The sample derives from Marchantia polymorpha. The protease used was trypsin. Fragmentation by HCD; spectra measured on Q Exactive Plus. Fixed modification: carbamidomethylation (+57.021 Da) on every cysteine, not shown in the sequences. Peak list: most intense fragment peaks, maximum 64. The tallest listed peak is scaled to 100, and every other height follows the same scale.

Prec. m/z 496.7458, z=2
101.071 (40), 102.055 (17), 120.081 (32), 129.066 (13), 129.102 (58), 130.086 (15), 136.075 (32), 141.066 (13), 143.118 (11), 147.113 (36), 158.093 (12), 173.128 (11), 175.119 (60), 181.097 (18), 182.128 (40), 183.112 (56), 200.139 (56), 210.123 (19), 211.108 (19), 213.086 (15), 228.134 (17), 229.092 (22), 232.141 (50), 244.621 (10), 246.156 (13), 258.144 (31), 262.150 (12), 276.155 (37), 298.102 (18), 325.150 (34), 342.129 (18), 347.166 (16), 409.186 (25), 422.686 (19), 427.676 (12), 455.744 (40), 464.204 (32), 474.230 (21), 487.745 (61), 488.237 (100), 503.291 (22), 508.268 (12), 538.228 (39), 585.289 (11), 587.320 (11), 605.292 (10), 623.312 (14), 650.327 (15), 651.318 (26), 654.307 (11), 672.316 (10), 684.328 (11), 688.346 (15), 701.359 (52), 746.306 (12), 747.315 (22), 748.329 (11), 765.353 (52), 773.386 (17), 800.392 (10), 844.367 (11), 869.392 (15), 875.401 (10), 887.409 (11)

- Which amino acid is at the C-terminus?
  Arginine, R.

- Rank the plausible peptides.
  QVNLEM(ox)SR (very strong)

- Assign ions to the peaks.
  101.07 a1, 102.06 imm E, 158.09 y1-NH3, 175.12 y1, 200.14 a2, 210.12 b2-H2O, 211.11 b2-NH3, 228.13 b2, 262.15 y2, 325.15 b3-NH3, 409.19 y3, 474.23 y4-CH4SO, 538.23 y4, 651.32 y5, 701.36 y6-CH4SO, 748.33 y6-NH3, 765.35 y6